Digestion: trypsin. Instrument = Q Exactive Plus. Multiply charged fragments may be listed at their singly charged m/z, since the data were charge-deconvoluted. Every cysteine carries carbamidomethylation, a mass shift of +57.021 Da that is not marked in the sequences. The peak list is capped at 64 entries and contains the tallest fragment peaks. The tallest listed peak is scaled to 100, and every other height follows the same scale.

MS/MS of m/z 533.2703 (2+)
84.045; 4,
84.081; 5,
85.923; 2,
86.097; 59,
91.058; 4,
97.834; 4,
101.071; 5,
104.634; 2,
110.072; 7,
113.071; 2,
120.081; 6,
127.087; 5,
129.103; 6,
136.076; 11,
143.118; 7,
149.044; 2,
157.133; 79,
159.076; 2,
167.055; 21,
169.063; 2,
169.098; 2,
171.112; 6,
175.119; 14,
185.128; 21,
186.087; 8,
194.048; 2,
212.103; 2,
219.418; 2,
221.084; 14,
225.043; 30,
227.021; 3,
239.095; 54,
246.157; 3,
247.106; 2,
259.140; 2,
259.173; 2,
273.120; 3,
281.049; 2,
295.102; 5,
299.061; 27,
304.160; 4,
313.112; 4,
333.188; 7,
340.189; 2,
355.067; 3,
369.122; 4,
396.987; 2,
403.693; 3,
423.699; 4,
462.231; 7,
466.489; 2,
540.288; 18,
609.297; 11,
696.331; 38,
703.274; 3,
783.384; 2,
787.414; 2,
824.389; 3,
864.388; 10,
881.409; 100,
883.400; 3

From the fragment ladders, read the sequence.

Precursor (2+) at m/z 533.2703: neutral mass 1064.526 Da.

From the C-terminus, the y series, with water plus one proton (19.018) as its origin:
y1 175.119: +156.101 = R
y2 246.157: +71.038 = A
y3 333.188: +87.031 = S
y4 462.231: +129.043 = E
y5 609.297: +147.066 = F
y6 696.331: +87.034 = S
y7 824.389: +128.058 = Q
y8 881.409: +57.020 = G
Between the last y ion and the whole peptide (MH+): 184.12 = perhaps A + L/I (order unknown)

Partial sequence: [184.12]GQSFESAR.

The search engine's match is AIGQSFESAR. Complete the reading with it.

184.12: AI, 184.121 by calculation
Whole peptide: calculated 1064.525 Da, measured 1064.526.

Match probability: 99%
Annotation:
y1 175.119
y2 246.157
y3 333.188
y4 462.231
y5 609.297
y6 696.331
y7 824.389
y8 881.409
b2 185.128
y7-H2O^2 403.693
y8-NH3 864.388
a2 157.133
int(IG-CO) 143.118
int(SA) 159.076
int(IG) 171.112
int(GQ) 186.087
int(GQS) 273.120
E-H2O immonium 84.045
L/I immonium 86.097
Q immonium 101.071
F immonium 120.081